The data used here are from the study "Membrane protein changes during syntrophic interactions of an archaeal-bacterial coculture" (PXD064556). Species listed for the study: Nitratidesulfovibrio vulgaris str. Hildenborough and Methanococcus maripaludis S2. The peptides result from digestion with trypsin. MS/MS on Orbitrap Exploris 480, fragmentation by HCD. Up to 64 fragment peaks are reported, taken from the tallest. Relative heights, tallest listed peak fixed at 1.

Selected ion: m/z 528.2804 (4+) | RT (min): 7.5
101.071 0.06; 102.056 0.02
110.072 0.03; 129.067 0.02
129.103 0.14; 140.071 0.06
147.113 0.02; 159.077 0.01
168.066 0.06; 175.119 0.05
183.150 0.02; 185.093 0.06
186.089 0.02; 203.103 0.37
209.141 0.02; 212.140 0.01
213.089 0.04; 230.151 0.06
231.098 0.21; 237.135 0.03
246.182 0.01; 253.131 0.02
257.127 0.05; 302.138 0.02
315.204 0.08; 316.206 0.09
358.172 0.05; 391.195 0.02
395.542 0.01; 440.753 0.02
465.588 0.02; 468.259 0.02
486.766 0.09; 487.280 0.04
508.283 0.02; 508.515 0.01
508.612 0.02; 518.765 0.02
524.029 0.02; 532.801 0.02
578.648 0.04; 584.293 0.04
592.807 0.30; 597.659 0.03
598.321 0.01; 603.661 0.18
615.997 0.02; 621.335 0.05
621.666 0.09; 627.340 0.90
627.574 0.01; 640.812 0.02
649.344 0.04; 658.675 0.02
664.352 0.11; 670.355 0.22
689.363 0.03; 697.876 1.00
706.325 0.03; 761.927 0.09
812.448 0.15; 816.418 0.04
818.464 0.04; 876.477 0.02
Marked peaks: y1 +R (175.119), y3 +SE (391.195), y7 (816.418), y8++ +R (486.766), y10++ +PD (592.807), y10+++ (395.542), y11++ +L (649.344), y12++ +P (697.876), y12+++ (465.588), y13++ +K (761.927), y13+++ (508.283), y14++ +T (812.448), y15++ +Q (876.477), y16+++ +G (603.661), y17+++ +A (627.340), y18+++ +E (670.355), b2 +TE (231.098), b3 +A (302.138), y10-NH3++ (584.293), y12-NH3++ (689.363), b2-H2O (213.089), a2 (203.103), AG internal (129.067), GQ internal (186.089), TK-H2O internal (212.140), TK internal (230.151), AGQ internal (257.127), AGQT internal (358.172), immonium Q (101.071), immonium E (102.056), y13+++ iso1 (508.612)
Possible identities: {"TEAGQTKPLPDRPAKESER": 0.99}
Intensity explained: 76%
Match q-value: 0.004
Source protein: Lipoprotein (DVU_0741, Q72E38)
Protein positions: 26-44
Taxon: Nitratidesulfovibrio vulgaris
Specificity: one end was not made by the enzyme